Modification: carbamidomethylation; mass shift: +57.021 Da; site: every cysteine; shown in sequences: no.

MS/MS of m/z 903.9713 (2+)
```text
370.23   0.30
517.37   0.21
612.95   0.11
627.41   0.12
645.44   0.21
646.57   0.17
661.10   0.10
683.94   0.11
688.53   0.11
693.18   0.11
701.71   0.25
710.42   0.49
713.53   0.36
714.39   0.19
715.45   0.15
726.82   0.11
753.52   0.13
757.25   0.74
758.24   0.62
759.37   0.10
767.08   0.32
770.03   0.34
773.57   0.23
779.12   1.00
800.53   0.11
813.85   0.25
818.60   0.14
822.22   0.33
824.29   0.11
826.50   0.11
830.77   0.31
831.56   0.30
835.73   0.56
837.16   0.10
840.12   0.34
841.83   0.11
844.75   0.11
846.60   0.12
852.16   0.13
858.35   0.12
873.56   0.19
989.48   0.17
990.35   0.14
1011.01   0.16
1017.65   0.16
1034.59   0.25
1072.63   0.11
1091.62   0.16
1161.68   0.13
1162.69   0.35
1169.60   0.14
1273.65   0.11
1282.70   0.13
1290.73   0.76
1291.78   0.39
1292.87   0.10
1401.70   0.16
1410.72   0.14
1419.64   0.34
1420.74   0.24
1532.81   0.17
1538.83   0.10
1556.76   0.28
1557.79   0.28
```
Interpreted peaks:
818.60: y7
1034.59: y9
1162.69: y10
1290.73: y12
1556.76: y14
779.12: y14^2
835.73: y15^2
645.44: b6
773.57: b7
989.48: b9
1161.68: b11
1532.81: b14
767.08: b14^2
800.53: y7-18
1017.65: y9-17
1538.83: y14-18
627.41: b6-18
1072.63: b10-18
370.23: b3-18 or y3-18
517.37: y4 or b4
710.42: y13^2 or b13^2
1273.65: b12-17 or y12-17
1401.70: b13-18 or y13-18
1419.64: y13 or b13
1291.78: y12 isotope
1557.79: y14 isotope
Ranking:
1) HLHEGAKSETAEELKK (99%)
Modifications: none
Mass error: +0.5 ppm
From protein: Apolipoprotein L1 (APOL1, O14791)
Species: Homo sapiens
Stretches of unproven order: H3-E4, G5-A6, S8-E9, T10-A11, E12-L14

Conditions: The origin of the sample is Homo sapiens. The enzyme used for digestion was trypsin. Spectra were recorded on LTQ Orbitrap Velos using CID fragmentation. Fragment masses are of low resolution, good to about 0.5 m/z.